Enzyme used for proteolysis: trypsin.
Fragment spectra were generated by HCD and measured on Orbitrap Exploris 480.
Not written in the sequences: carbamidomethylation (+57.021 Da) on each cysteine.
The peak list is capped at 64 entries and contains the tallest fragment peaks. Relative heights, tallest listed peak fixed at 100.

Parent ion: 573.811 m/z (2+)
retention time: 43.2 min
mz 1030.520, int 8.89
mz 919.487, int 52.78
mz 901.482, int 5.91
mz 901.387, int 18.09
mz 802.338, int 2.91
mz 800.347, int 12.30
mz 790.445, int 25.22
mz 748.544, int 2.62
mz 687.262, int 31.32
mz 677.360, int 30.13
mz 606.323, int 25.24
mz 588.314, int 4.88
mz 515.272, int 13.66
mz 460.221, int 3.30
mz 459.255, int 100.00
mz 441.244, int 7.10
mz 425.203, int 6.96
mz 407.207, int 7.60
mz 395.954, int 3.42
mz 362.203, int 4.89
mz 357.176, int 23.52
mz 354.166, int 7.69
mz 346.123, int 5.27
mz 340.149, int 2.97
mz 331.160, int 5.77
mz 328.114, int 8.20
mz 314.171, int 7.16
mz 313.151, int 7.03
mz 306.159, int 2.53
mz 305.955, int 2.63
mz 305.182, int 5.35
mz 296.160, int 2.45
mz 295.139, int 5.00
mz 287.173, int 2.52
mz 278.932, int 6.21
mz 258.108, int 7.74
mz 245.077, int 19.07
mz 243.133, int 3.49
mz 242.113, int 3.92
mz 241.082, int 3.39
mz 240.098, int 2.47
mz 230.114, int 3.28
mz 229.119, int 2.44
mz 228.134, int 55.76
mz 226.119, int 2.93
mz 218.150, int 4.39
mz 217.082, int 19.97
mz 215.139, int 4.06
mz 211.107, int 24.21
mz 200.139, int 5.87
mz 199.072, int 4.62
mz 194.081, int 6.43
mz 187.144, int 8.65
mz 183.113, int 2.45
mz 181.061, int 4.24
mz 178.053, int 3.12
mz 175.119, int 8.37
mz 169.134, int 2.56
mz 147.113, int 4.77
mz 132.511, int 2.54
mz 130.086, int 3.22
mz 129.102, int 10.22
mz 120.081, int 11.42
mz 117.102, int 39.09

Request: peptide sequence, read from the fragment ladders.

A precursor at m/z 573.811 with charge 2+ means a neutral mass of 1145.607 Da.

y ladder, starting at 19.018 for water plus a proton, read from the C-terminus:
y1 147.113: +128.095 = K
y2 218.150: +71.037 = A
y3 305.182: +87.032 = S
y4 362.203: +57.021 = G
y5 459.255: +97.052 = P
y6 606.323: +147.068 = F
y7 677.360: +71.037 = A
y8 790.445: +113.085 = L/I
y9 919.487: +129.042 = E
From the last y ion to the whole peptide (MH+): 227.13 = possibly A + R, or L/I + N, or Q + V

The b series goes from the N-terminus, and its starting value is a proton (1.007):
b2 228.134: +227.127 = possibly A + R, or L/I + N, or Q + V
b3 357.176: +129.042 = E

From these steps alone: {227.127}ELAFPGSAK. L stands for leucine or isoleucine, which have the same mass.

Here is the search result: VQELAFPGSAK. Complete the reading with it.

- VQ: calculated 227.127, observed 227.127
Peptide mass: 1145.608 Da (calculated).

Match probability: 0.99
Peak annotations: y(5) 459.255 | b(2) 228.134 | y(9) 919.487 | y(7) 677.360 | y(6) 606.323 | y(8) 790.445 | b(2)-NH3 211.107 | b(3) 357.176 | y(10)-H2O^2 515.272 | F immonium 120.081 | y(1)-H2O 129.102 | y(10)-NH3 1030.520 | int QE 258.108 | int ELA 314.171 | y(5)-H2O 441.244 | int PGSA 313.151 | y(9)-H2O 901.482 | a(2) 200.139 | y(3) 305.182 | y(4) 362.203 | y(6)-H2O 588.314 | y(1) 147.113 | y(2) 218.150 | int EL-CO 215.139 | int PGS 242.113 | int EL 243.133 | int QE-CO 230.114 | y(1)-NH3 130.086 | b(3)-NH3 340.149 | y(3)-H2O 287.173 | int QE-H2O 240.098 | int ELA-H2O 296.160